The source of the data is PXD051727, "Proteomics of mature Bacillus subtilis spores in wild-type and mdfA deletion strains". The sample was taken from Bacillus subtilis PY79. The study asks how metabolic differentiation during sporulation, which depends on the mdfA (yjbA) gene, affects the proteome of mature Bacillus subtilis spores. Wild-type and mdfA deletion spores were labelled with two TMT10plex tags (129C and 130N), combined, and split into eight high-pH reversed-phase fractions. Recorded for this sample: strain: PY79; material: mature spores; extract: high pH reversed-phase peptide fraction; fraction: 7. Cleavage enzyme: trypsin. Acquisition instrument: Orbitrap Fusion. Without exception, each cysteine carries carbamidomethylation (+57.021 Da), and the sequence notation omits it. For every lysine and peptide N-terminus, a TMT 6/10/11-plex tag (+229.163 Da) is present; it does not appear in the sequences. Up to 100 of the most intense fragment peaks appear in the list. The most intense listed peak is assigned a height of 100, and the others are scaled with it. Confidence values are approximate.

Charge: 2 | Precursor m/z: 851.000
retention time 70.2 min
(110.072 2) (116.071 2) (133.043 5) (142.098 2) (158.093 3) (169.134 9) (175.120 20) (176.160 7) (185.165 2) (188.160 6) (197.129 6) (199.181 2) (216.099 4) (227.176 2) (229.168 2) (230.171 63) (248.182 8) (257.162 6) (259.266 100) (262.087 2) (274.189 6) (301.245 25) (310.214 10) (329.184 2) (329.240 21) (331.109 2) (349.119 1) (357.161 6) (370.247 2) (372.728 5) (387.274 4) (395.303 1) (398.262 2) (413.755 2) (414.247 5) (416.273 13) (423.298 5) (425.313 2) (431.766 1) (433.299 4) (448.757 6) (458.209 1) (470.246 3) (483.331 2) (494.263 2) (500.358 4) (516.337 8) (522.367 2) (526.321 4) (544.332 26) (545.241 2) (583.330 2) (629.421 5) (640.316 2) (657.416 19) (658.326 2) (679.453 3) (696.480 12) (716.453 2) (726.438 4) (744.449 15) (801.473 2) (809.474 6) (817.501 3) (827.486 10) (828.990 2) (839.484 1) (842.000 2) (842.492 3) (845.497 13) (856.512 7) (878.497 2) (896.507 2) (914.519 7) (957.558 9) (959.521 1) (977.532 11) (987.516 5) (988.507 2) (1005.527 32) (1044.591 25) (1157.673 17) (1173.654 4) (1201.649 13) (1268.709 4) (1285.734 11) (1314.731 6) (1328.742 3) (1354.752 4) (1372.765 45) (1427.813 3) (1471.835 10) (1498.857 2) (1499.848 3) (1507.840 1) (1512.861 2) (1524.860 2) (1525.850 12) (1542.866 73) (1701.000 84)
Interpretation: VSQLSTCPVLIVR [confident]
Mods: only the fixed ones
Bonds covered: 11 of 12
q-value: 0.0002
Source protein: Universal stress protein YxiE (yxiE, P42297)
Precursor neutral mass: 1699.985 Da
Residues whose order the peaks leave open: P8-V9
Peak assignments:
* 133.043 = C(cam) immonium
* 158.093 = y1-NH3
* 169.134 = internal PV-CO
* 175.120 = y1
* 197.129 = internal PV
* 199.181 = internal LI-CO
* 216.099 = internal SQ
* 227.176 = internal LI
* 230.171 = whole tag
* 257.162 = y2-NH3
* 262.087 = internal TC
* 274.189 = y2
* 301.245 = a1
* 310.214 = internal PVL
* 329.184 = internal SQL
* 329.240 = b1
* 331.109 = internal STC-H2O
* 349.119 = internal STC
* 357.161 = internal CPV
* 370.247 = y3-NH3
* 387.274 = y3
* 398.262 = b2-H2O
* 416.273 = b2
* 423.298 = internal PVLI
* 425.313 = internal VLIV
* 458.209 = internal TCPV
* 470.246 = internal CPVL
* 483.331 = y4-NH3
* 500.358 = y4
* 516.337 = a3
* 522.367 = internal PVLIV
* 526.321 = b3-H2O
* 544.332 = b3
* 629.421 = a4
* 657.416 = b4
* 679.453 = y6-NH3
* 696.480 = y6
* 716.453 = a5
* 726.438 = b5-H2O
* 744.449 = b5
* 817.501 = a6
* 827.486 = b6-H2O
* 839.484 = y7-NH3
* 842.000 = parent-H2O++
* 842.492 = parent-NH3++
* 845.497 = b6
* 856.512 = y7
* 957.558 = y8
* 977.532 = a7
* 987.516 = b7-H2O
* 988.507 = b7-NH3
* 1005.527 = b7
* 1044.591 = y9
* 1157.673 = y10
* 1173.654 = a9
* 1201.649 = b9
* 1268.709 = y11-NH3
* 1285.734 = y11
* 1314.731 = b10
* 1354.752 = y12-H2O
* 1372.765 = y12
* 1427.813 = b11
* 1701.000 = parent